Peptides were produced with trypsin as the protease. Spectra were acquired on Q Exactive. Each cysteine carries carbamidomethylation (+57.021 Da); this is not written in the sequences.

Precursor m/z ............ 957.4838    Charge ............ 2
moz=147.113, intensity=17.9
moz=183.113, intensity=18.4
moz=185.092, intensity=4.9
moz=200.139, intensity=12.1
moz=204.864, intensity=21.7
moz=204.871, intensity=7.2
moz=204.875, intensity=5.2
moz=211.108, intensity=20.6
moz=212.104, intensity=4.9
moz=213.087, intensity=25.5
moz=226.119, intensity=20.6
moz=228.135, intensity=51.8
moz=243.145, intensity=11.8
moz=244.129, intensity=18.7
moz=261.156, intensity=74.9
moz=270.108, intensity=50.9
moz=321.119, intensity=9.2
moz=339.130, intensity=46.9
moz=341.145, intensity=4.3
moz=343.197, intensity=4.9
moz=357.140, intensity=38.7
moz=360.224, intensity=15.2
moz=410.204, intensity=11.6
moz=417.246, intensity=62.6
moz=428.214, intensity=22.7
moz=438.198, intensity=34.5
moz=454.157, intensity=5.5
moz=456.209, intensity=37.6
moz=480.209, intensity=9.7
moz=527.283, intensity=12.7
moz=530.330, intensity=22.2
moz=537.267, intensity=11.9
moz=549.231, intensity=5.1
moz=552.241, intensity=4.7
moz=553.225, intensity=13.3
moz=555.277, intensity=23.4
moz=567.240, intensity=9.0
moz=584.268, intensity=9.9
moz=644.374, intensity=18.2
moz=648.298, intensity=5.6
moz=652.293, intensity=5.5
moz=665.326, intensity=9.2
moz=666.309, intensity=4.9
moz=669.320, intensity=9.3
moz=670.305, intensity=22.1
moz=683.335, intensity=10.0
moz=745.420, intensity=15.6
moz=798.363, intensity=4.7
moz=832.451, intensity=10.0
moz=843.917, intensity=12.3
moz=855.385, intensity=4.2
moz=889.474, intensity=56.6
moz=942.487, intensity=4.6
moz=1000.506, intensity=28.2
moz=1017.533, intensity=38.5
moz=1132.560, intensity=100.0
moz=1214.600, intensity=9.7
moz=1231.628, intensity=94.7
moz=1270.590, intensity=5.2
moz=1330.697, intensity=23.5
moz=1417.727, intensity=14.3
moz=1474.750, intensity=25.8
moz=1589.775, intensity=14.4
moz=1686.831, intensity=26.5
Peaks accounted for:
m/z 147.113: y1
m/z 261.156: y2
m/z 360.224: y3
m/z 417.246: y4
m/z 530.330: y5
m/z 644.374: y6
m/z 745.420: y7
m/z 832.451: y8
m/z 889.474: y9
m/z 1017.533: y10
m/z 1132.560: y11
m/z 1231.628: y12
m/z 1330.697: y13
m/z 1417.727: y14
m/z 1474.750: y15
m/z 1589.775: y16
m/z 1686.831: y17
m/z 843.917: y17^2
m/z 228.135: b2
m/z 584.268: b6
m/z 683.335: b7
m/z 1270.590: b13
m/z 243.145: y2-H2O
m/z 244.129: y2-NH3
m/z 343.197: y3-NH3
m/z 1000.506: y10-NH3
m/z 1214.600: y12-NH3
m/z 211.108: b2-NH3
m/z 480.209: b5-NH3
m/z 567.240: b6-NH3
m/z 665.326: b7-H2O
m/z 666.309: b7-NH3
m/z 200.139: a2
m/z 185.092: internal PD-CO
m/z 212.104: internal NP
m/z 213.087: internal PD
m/z 270.108: internal PDG
m/z 357.140: internal PDGS
m/z 456.209: internal PDGSV
m/z 555.277: internal PDGSVV
Leading candidate: INPDGSVVDQGSTNLGVNK
P(correct): 99%
Modifications: none
Chemical formula: C79H132N24O31
Monoisotopic mass: 1912.9490 Da
Explained intensity: 77%
Order not shown by the fragments: I1-N2